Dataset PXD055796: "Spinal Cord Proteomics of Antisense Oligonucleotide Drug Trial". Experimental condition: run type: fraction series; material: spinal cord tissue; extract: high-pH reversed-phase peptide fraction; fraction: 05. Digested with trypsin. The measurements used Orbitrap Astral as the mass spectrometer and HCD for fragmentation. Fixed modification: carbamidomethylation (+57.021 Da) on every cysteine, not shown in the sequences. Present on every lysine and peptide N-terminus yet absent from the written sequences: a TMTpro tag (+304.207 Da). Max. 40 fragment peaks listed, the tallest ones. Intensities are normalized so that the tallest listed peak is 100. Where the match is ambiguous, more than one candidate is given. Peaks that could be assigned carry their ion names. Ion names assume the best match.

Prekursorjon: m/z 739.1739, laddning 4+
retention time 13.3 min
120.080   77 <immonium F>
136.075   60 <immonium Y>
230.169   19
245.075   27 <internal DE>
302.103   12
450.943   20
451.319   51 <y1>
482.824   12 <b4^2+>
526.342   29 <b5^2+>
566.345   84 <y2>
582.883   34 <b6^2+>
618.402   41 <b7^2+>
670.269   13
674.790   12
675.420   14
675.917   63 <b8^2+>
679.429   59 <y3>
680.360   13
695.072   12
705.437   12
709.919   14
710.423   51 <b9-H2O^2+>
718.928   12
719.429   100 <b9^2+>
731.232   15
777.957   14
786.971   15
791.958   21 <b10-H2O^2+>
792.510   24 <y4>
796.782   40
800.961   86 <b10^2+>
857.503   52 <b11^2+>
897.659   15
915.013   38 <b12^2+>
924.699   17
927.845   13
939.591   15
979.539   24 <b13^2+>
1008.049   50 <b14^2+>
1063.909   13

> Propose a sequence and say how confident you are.
KLGGSLADSYLDEGFLLDK
Match probability: 0.99

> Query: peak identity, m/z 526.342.
The annotation at m/z 526.342 is b5^2+, which stands for the first 5 residues (KLGGS), charge 2+.

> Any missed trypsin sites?
1 skipped, after K1.

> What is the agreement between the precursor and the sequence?
Theory gives m/z 739.1730; the error is then +1.2 ppm.